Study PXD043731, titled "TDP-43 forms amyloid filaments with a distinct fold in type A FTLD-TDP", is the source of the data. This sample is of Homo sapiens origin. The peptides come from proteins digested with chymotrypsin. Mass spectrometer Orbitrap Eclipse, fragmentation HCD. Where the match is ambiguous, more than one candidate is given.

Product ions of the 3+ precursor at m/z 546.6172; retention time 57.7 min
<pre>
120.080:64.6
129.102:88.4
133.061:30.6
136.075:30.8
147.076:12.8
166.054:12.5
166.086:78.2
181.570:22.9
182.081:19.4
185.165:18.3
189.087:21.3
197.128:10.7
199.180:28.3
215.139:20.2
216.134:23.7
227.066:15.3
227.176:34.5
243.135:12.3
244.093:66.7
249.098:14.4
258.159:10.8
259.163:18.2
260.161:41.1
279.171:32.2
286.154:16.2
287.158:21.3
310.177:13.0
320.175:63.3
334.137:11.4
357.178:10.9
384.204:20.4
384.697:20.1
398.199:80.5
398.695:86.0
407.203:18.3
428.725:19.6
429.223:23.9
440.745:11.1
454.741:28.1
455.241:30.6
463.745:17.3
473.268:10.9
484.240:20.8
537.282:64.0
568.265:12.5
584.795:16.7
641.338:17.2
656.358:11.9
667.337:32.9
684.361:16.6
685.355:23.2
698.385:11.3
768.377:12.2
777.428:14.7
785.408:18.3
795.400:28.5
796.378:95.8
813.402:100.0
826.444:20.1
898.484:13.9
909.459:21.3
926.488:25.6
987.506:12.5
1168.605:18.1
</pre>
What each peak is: 136.08 -> imm. Y; 147.08 -> y2-NH3^2; 182.08 -> y1; 227.07 -> b2-NH3; 244.09 -> b2; 310.18 -> y2; 357.18 -> b3; 455.24 -> b8-H2O^2; 484.24 -> y4; 584.80 -> y10^2; 641.34 -> y11^2; 909.46 -> b8-H2O
Candidate sequences:
  DQLLAEEKNISSKY: 90%
Chemical formula: C71H116N18O26; Error: -0.6 ppm; Intensity explained: 15%; Bond coverage: 6 of 13; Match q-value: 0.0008; Source protein: Myosin-11 (MYH11, P35749); Position in protein: 1454-1467; Protein's organism: Homo sapiens